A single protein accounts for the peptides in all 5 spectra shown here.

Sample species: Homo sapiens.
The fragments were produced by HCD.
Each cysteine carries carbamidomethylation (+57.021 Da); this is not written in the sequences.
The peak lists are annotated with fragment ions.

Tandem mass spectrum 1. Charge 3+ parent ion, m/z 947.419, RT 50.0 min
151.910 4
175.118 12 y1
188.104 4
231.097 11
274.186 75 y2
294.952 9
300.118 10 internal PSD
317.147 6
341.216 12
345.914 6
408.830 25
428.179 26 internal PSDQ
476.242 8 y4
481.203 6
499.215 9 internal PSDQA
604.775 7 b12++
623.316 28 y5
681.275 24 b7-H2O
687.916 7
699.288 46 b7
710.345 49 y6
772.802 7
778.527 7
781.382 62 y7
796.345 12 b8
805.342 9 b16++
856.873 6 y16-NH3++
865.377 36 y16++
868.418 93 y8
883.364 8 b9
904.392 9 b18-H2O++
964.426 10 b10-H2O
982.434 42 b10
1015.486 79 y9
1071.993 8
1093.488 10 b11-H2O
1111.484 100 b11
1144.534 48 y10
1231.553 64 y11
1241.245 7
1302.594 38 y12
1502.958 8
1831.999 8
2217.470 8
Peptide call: AHSGMNTPSVEPSDQASEFSASFSDVR (prob. 0.99)

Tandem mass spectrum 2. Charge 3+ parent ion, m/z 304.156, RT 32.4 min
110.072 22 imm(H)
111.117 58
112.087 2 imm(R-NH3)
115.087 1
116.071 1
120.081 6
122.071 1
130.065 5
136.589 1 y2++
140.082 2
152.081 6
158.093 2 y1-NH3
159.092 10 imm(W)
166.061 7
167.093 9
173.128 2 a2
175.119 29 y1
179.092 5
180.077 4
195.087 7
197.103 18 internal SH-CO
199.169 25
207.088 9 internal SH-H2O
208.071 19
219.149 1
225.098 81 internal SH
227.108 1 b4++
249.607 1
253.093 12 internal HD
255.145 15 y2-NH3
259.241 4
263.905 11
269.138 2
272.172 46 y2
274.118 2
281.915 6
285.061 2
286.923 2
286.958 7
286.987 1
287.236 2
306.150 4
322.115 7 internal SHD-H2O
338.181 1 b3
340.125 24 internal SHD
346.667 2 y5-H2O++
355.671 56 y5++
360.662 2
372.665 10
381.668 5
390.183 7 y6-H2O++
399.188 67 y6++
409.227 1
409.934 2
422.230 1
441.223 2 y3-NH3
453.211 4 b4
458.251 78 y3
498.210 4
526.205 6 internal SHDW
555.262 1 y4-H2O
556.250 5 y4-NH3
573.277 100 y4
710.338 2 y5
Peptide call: LSHDWPR (prob. 0.99)

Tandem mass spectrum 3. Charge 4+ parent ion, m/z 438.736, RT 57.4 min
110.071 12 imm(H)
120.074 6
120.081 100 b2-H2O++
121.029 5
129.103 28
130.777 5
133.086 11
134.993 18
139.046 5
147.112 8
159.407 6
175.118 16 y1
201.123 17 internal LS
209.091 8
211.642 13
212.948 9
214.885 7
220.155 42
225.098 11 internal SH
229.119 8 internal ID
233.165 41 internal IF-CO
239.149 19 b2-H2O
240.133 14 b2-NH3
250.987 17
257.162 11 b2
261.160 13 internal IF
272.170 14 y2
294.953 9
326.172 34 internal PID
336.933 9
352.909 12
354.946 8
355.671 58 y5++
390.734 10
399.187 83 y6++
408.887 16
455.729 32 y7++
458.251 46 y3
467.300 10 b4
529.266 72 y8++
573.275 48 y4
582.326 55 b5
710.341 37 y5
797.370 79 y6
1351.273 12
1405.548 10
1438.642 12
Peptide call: KQPIDIFLSHDWPR (prob. 0.99)

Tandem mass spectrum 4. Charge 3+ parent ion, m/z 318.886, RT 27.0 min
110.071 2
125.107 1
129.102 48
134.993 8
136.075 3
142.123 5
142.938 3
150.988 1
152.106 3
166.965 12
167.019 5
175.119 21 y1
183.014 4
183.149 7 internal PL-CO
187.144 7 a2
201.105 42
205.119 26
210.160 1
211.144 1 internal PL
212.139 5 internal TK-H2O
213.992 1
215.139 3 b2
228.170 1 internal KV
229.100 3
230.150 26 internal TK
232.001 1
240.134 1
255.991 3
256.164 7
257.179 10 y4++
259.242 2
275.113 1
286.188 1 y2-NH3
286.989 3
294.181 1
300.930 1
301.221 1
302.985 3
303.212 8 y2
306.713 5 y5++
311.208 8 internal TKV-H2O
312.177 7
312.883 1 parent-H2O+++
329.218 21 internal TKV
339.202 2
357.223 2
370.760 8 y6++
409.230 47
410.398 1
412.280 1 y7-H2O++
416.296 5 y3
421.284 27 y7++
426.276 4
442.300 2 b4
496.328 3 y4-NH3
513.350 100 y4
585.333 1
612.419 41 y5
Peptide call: LTKVPLKR (prob. 0.99)

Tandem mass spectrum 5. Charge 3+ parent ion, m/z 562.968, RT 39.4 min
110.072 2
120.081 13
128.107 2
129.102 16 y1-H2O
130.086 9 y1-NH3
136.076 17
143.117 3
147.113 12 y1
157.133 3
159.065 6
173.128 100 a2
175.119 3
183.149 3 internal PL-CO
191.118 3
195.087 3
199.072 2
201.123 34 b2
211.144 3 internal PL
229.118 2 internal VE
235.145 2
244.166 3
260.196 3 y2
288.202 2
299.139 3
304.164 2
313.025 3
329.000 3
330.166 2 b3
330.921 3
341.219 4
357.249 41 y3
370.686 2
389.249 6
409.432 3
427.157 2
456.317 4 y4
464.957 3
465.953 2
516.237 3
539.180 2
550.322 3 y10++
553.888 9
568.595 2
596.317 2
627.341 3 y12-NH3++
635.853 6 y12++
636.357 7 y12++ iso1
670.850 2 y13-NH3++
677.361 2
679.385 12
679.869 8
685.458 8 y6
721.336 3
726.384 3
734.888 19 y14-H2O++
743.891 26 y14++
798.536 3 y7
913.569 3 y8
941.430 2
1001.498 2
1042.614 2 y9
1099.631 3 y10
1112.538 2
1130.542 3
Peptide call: TVESGNGEDLTKVPLK (prob. 0.99)

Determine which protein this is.
Lariat debranching enzyme (DBR1, Q9UK59).

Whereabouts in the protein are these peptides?
KQPIDIFLSHDWPR (165-178), LSHDWPR (172-178), AHSGMNTPSVEPSDQASEFSASFSDVR (443-469), TVESGNGEDLTKVPLK (496-511), LTKVPLKR (505-512).

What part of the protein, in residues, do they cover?
They cover 11% of the protein, 58 of its 544 residues.